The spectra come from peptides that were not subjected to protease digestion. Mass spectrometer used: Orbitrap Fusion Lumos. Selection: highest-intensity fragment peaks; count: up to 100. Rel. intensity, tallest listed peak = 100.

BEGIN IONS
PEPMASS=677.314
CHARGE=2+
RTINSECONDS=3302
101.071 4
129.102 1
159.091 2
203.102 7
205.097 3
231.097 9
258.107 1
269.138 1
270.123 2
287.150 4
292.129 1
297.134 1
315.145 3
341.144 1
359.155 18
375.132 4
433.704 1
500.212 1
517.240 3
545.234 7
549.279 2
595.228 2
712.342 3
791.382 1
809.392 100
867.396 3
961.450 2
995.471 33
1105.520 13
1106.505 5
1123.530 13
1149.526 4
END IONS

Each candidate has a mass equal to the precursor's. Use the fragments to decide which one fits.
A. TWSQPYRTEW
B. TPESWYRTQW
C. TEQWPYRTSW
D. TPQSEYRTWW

C. Counting the matched b and y ions gives 2 for A, 2 for B, 12 for C and 2 for D.

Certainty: 0.99
Peak annotations:
- 101.071: imm(Q)
- 159.091: imm(W)
- 203.102: a2
- 205.097: y1
- 231.097: b2
- 258.107: int. EQ
- 287.150: int. QW-CO
- 292.129: y2
- 315.145: int. QW
- 341.144: b3-H2O
- 359.155: b3
- 517.240: a4
- 545.234: b4
- 549.279: y4
- 712.342: y5
- 791.382: y6-H2O
- 809.392: y6
- 961.450: b7
- 995.471: y7
- 1105.520: y8-H2O
- 1106.505: y8-NH3
- 1123.530: y8
- 1149.526: b9